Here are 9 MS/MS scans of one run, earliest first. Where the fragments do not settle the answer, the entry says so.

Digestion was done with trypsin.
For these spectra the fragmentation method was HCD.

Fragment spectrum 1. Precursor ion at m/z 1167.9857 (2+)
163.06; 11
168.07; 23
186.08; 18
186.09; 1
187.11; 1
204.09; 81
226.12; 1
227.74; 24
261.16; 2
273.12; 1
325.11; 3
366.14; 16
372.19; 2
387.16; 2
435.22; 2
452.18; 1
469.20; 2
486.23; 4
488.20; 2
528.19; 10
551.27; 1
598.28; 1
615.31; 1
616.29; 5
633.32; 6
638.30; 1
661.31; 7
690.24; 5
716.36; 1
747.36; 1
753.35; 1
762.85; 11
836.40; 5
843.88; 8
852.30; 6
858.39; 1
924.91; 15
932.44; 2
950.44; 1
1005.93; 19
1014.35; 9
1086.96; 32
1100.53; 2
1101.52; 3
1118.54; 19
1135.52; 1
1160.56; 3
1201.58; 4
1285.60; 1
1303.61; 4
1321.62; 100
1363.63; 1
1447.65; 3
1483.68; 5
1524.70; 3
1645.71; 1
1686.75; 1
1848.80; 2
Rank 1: VSGQNPTSSN(+1216.42)K (confidence 90%)
Peak labels: HexNAc-2H2O at 168.07, HexNAc-H2O at 186.08, internal GQ at 186.09, b2 at 187.11, HexNAc at 204.09, b3-H2O at 226.12, y2 at 261.16, internal SGQ at 273.12, HexHexNAc at 366.14, b4 at 372.19, internal SGQN at 387.16, y4 at 435.22, b5-NH3 at 469.20, b5 at 486.23, Hex2HexNAc at 528.19, y6-H2O at 615.31, y6-NH3 at 616.29, y6 at 633.32, Y1++ at 661.31, y7 at 747.36, b8-H2O at 753.35, Y2++ at 762.85, Y3++ at 843.88, b9 at 858.39, Y4++ at 924.91, y9 at 932.44, Y5++ at 1005.93, Y0 at 1118.54, Y1 at 1321.62, Y2 at 1524.70, Y3 at 1686.75, Y4 at 1848.80

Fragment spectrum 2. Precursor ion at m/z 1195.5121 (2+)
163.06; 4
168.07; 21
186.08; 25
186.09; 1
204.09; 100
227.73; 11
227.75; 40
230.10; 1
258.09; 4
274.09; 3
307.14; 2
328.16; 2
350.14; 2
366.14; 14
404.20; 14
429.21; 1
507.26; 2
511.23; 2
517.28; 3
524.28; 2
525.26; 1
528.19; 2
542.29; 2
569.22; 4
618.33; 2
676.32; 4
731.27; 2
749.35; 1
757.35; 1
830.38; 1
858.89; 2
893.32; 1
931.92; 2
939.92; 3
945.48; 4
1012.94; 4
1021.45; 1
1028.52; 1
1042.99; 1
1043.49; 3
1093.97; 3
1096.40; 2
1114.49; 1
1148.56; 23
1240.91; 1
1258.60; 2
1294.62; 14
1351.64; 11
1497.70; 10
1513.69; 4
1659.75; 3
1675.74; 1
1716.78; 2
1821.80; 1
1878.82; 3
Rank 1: GGN(+1444.53)VTLPC(+57.02)K (confidence 90%)
Peak labels: HexNAc-2H2O at 168.07, HexNAc-H2O at 186.08, HexNAc at 204.09, internal PC(+57.02)-CO at 230.10, internal PC(+57.02) at 258.09, y2 at 307.14, b4 at 328.16, HexHexNAc at 366.14, y3 at 404.20, b5 at 429.21, y4 at 517.28, b6-H2O at 524.28, b6-NH3 at 525.26, Hex2HexNAc at 528.19, b6 at 542.29, y5 at 618.33, Y2++ at 676.32, Y2+Fuc++ at 749.35, Y3++ at 757.35, Y0 at 945.48, Y1 at 1148.56, Y1+Fuc at 1294.62, Y2 at 1351.64, Y2+Fuc at 1497.70, Y3 at 1513.69, Y4 at 1675.74

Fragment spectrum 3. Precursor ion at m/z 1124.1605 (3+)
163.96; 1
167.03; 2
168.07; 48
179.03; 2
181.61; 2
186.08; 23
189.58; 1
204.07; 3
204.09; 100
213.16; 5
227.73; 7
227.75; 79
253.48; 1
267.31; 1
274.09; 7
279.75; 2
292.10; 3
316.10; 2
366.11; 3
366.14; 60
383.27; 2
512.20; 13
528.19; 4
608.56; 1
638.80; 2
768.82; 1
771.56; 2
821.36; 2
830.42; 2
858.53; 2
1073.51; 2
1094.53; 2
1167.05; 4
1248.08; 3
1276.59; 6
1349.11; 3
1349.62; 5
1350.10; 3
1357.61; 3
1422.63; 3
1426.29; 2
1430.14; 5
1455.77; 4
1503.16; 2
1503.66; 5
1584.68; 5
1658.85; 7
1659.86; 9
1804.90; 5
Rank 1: unidentified

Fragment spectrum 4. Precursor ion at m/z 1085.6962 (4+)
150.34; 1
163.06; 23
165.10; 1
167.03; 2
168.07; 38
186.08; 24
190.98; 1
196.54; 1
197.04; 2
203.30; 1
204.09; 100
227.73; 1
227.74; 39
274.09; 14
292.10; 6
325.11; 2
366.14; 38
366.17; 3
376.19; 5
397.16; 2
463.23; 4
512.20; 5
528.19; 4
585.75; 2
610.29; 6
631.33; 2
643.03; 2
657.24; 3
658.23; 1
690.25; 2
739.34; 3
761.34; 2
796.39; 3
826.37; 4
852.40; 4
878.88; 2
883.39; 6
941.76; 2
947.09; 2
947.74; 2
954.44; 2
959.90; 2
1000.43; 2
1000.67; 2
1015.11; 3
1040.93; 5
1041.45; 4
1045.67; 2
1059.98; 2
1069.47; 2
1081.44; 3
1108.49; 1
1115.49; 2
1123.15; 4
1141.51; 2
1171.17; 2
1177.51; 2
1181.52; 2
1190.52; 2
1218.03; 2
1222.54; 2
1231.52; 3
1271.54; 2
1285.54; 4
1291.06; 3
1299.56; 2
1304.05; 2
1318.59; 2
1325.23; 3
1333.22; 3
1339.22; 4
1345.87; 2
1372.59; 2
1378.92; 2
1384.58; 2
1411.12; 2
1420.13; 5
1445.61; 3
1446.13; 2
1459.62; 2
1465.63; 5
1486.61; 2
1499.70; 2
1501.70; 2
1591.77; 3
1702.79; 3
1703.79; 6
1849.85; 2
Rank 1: MHQAFHVNATVTEEGTGSEFSGSGR plus an N-glycan near 1703 Da; its composition is open, taking the precursor as the M+1 isotope peak (confidence 90%)
Peak labels: HexNAc-2H2O at 168.07, HexNAc-H2O at 186.08, HexNAc at 204.09, HexHexNAc at 366.14, y4 at 376.19, b3 at 397.16, y5 at 463.23, Hex2HexNAc at 528.19, y12++ at 585.75, y6 at 610.29, y7 at 739.34, Y2++++ at 761.34, y8 at 826.37, y9 at 883.39, Y1+++ at 947.09, y11 at 1041.45, b24-H2O++ at 1222.54, y13 at 1299.56, Y0++ at 1318.59, Y1++ at 1420.13

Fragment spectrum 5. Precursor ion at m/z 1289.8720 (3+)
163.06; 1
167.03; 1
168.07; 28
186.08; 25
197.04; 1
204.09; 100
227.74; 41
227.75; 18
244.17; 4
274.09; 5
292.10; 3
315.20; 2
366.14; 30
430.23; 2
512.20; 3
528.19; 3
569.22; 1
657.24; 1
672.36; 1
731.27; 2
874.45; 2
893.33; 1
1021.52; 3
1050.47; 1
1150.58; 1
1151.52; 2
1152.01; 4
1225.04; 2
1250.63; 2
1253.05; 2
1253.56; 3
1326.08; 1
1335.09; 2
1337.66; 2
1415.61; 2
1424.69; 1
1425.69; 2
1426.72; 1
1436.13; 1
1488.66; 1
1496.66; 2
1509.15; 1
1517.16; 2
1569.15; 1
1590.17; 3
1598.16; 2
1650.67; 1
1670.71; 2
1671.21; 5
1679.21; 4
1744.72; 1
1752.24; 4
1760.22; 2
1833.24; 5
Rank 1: GTNESDASSTQFTTEIDAPK with an N-glycan of about 1769 Da, composition not settled (confidence 90%)
Peak labels: HexNAc-2H2O at 168.07, HexNAc-H2O at 186.08, HexNAc at 204.09, y2 at 244.17, y3 at 315.20, HexHexNAc at 366.14, y4 at 430.23, HexHexNAcFuc at 512.20, Hex2HexNAc at 528.19, y6 at 672.36, y8 at 874.45, y9 at 1021.52, Y1++ at 1151.52, y11 at 1250.63, Y2++ at 1253.05, Y2++ isotope at 1253.56, Y2+Fuc++ at 1326.08, y12 at 1337.66, y13 at 1424.69, y13 isotope at 1425.69

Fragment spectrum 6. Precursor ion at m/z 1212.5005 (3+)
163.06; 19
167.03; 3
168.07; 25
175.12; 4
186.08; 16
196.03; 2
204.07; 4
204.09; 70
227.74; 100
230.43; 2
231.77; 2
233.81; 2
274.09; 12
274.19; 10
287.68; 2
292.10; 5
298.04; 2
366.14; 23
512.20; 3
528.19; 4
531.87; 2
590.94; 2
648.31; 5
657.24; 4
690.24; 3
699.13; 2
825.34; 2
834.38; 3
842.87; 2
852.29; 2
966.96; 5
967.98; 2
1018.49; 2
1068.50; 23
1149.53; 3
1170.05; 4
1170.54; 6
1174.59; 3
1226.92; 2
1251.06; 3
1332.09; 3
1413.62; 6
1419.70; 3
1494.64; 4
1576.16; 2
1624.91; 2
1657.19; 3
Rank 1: SPQSNGTSGVEQIC(+57.02)VDVR, glycosylated (about 1703 Da of glycan, composition uncertain) (confidence 90%)
Peak labels: HexNAc-2H2O at 168.07, y1 at 175.12, HexNAc-H2O at 186.08, HexNAc at 204.09, y2 at 274.19, HexHexNAc at 366.14, Hex2HexNAc at 528.19, y5 at 648.31, Y3+++ at 834.38, Y0++ at 966.96, y8 at 1018.49, Y1++ at 1068.50, Y2++ at 1170.05, Y2++ isotope at 1170.54, y10 at 1174.59, Y3++ at 1251.06, Y4++ at 1332.09, y13 at 1419.70

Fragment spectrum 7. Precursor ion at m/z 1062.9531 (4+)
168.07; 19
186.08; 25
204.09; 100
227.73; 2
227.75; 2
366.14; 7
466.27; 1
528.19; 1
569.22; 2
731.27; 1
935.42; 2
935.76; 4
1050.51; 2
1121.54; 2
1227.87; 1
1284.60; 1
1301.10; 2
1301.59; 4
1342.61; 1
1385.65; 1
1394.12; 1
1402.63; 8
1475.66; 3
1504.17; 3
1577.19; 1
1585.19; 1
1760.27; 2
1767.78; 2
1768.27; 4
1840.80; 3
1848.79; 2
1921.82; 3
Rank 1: ILDQAC(+57.02)GTDN(+1647.61)QTYASSC(+57.02)HLFATK (confidence 90%)
Peak labels: HexNAc-2H2O at 168.07, HexNAc-H2O at 186.08, HexNAc at 204.09, HexHexNAc at 366.14, y4 at 466.27, Hex2HexNAc at 528.19, Y1+++ at 935.42, Y1+++ isotope at 935.76, y9 at 1050.51, y10 at 1121.54, y11 at 1284.60, Y0++ at 1301.10, Y0++ isotope at 1301.59, y12 at 1385.65, Y1++ at 1402.63, Y1+Fuc++ at 1475.66, Y2++ at 1504.17, Y2+Fuc++ at 1577.19, Y3++ at 1585.19

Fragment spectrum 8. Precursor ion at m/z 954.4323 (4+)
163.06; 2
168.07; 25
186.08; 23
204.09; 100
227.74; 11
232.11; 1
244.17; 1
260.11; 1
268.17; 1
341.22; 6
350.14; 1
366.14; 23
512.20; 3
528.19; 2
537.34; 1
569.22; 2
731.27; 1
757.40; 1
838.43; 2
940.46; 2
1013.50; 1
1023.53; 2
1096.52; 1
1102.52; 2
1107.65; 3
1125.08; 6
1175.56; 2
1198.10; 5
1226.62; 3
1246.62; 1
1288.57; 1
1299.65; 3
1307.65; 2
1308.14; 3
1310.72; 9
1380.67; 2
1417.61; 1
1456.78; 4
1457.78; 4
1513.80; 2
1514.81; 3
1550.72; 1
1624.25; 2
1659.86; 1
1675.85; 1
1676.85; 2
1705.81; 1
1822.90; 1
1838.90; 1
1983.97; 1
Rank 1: VSVVN(+1768.64)STLAEAHWDPVPPK (confidence 90%)
Peak labels: HexNAc-2H2O at 168.07, HexNAc-H2O at 186.08, HexNAc at 204.09, y2 at 244.17, b3-H2O at 268.17, y3 at 341.22, HexHexNAc at 366.14, HexHexNAcFuc at 512.20, Hex2HexNAc at 528.19, y5 at 537.34, Y0++ at 1023.53, Y1++ at 1125.08, Y1+Fuc++ at 1198.10, Y2++ at 1226.62, y11 at 1246.62, Y2+Fuc++ at 1299.65

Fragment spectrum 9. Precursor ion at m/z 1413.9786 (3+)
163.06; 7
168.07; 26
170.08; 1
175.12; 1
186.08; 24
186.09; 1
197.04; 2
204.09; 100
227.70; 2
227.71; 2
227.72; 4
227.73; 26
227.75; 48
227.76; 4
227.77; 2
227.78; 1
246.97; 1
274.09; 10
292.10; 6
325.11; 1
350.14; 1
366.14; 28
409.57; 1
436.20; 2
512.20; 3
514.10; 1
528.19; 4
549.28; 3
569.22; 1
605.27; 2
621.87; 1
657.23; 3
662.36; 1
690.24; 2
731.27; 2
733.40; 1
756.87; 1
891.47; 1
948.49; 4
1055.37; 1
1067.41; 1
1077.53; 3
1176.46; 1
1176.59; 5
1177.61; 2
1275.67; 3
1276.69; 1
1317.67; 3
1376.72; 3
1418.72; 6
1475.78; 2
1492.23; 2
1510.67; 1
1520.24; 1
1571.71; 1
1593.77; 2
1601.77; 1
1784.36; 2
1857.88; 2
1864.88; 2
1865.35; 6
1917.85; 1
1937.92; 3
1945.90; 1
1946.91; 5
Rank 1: GSQGQFPLTQNVTVVEGGTAILTC(+57.02)R carrying about 1607 Da of N-glycan of unsettled composition (confidence 90%)
Peak labels: HexNAc-2H2O at 168.07, y1 at 175.12, HexNAc-H2O at 186.08, internal QG at 186.09, HexNAc at 204.09, HexHexNAc at 366.14, y3 at 436.20, HexHexNAcFuc at 512.20, Hex2HexNAc at 528.19, y4 at 549.28, b6 at 605.27, y5 at 662.36, y6 at 733.40, y8 at 891.47, y9 at 948.49, y10 at 1077.53, y11 at 1176.59, y12 at 1275.67, y13 at 1376.72, Y1++ at 1418.72, y14 at 1475.78, Y2++ at 1520.24